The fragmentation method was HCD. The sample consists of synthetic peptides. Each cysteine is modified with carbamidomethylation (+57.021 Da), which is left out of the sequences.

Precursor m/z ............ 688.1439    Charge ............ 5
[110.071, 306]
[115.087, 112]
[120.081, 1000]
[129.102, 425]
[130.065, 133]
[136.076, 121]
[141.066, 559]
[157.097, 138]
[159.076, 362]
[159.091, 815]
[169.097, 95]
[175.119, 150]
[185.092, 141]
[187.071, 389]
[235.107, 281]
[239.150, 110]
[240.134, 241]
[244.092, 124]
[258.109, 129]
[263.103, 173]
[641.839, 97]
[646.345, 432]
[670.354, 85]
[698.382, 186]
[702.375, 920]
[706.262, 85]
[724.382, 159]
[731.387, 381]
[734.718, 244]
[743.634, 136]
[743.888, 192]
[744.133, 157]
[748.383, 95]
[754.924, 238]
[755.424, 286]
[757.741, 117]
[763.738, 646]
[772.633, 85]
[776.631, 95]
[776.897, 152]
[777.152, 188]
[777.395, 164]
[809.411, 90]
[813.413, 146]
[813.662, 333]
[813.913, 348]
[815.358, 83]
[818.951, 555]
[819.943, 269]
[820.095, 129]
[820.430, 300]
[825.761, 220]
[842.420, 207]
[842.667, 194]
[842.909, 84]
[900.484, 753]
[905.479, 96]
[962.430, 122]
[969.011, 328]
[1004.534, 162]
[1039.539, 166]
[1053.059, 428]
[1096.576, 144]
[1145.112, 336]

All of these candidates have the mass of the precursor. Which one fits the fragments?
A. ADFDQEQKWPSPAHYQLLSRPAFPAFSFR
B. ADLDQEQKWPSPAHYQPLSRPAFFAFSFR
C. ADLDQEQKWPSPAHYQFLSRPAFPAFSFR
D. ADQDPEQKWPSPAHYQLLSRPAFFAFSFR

Final answer: A, ADFDQEQKWPSPAHYQLLSRPAFPAFSFR.

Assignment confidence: 0.99
Annotation:
ion	m/z
imm F	120.081
y18 3+	702.375
imm W	159.091
y15 2+	900.484
y20 3+	763.738
y14 2+	818.951
y16 3+	646.345
y18 2+	1053.059
b2	187.071
y19 3+	731.387
a2	159.076
y20 2+	1145.112
y16 2+	969.011
imm H	110.071
y13 2+ 13C	755.424
int(FS)	235.107
y13 2+	754.924
y21 3+	825.761
y12 2+	698.382
int(DF)	263.103
y9	1039.539
y17 2+	1004.534
y6	724.382
y1	175.119
y19 2+	1096.576
int(PS)	185.092
int(PS-CO)	157.097
int(QE)	258.109
int(DQ)	244.092
b8	962.430
imm Y	136.076
y11 2+	641.839
int(PA)	169.097
b6	706.262